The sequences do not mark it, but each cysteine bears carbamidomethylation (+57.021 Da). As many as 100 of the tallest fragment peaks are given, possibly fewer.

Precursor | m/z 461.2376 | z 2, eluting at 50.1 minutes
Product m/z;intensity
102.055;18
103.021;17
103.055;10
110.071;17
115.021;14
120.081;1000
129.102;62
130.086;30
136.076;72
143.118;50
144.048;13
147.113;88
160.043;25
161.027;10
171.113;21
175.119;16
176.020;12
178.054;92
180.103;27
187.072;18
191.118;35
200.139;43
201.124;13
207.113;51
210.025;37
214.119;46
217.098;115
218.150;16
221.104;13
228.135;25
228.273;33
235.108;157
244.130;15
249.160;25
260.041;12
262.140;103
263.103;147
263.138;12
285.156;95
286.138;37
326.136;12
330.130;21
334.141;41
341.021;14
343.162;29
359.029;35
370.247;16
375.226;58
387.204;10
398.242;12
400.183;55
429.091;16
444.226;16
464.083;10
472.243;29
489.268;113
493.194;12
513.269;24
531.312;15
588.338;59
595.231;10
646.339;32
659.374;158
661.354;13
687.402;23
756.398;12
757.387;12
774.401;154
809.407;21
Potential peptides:
- FDAVNIDK (99%)
Mods: none; Precursor error: +0.3 ppm; Share of listed intensity explained: 71%; Cleavages seen: 7 of 7; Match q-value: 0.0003; Source protein: Arylphorin subunit alpha-like (LOC112455580, A0A6J1PU04); Position in protein: 455-462; Order not shown by the fragments: none
Assigned peaks:
m/z 120.081: imm(F)
m/z 129.102: y(1)-18
m/z 130.086: y(1)-17
m/z 143.118: int. AV-28
m/z 147.113: y(1)
m/z 171.113: int. AV
m/z 187.072: int. DA
m/z 200.139: int. NI-28
m/z 214.119: int. VN
m/z 228.135: int. NI
m/z 235.108: a(2)
m/z 244.130: y(2)-18
m/z 262.140: y(2)
m/z 263.103: b(2)
m/z 285.156: int. AVN
m/z 334.141: b(3)
m/z 343.162: int. NID
m/z 375.226: y(3)
m/z 398.242: int. AVNI
m/z 400.183: int. DAVN
m/z 472.243: y(4)-17
m/z 489.268: y(4)
m/z 588.338: y(5)
m/z 659.374: y(6)
m/z 774.401: y(7)

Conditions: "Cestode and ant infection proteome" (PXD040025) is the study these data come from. The biological source of the sample is Temnothorax nylanderi. Peptides were generated by digestion with trypsin. Acquired on Q Exactive HF with HCD.